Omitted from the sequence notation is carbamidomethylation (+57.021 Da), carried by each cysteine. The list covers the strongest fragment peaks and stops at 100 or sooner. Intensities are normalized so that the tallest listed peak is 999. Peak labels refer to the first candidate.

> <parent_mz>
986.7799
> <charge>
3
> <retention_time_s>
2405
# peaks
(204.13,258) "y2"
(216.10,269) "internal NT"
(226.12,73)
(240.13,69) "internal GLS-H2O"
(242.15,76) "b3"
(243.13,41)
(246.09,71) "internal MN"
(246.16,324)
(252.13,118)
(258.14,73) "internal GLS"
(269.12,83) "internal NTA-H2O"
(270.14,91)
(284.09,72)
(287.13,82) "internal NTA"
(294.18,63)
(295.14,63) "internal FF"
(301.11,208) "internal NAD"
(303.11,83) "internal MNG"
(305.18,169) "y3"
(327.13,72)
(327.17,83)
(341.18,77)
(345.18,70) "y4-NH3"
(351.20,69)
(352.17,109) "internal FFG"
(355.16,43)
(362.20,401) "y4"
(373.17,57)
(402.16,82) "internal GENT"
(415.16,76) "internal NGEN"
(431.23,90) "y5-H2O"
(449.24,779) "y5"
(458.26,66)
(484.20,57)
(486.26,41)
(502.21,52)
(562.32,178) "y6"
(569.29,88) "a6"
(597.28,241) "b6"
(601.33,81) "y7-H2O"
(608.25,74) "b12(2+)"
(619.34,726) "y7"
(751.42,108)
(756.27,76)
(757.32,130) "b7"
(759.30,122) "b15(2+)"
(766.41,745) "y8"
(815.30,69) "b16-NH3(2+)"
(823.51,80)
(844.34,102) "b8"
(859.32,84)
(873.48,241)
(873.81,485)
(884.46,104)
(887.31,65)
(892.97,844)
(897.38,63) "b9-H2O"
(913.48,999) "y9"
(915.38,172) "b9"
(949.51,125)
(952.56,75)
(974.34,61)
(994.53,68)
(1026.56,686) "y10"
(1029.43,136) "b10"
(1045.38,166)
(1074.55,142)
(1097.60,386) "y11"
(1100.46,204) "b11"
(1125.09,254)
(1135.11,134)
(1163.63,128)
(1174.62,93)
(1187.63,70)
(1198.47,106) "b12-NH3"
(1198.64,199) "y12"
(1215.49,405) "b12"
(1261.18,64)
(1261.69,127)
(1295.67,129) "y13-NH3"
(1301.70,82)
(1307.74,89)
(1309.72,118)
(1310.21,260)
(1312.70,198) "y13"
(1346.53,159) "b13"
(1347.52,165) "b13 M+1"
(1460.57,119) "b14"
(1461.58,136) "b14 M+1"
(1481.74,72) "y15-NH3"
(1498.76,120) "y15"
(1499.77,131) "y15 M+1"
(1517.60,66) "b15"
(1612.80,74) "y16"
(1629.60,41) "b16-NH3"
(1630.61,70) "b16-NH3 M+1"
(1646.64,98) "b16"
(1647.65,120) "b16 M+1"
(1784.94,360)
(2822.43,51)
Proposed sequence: GIASMHCSANADMNGENTAIFFGLSGTGK (prob. 99%)
Formula: C123H192N36O43S3; Monoisotopic mass: 2957.3106 Da; Precursor mass error: +2.5 ppm; Share of listed intensity explained: 64%; Bond coverage: 23 of 28; Protein's organism: Roseburia intestinalis; Observed mass: 2957.318 Da; Order not fixed by the main ion series: G1-A3, S4-H6, G28-K29

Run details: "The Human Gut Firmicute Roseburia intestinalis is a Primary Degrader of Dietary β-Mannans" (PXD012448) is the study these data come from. The sample was prepared from Roseburia intestinalis L1-82. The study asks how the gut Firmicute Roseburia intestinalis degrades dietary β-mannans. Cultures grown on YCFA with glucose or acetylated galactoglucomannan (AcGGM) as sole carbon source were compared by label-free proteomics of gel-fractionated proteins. The sample: strain: L1-82; genome: PRJNA30005; medium: YCFA with 0.5% acetylated galactoglucomannan; time: mid-exponential phase. The proteins were cleaved with trypsin. The fragmentation method was HCD, and the measurements were made on Q Exactive.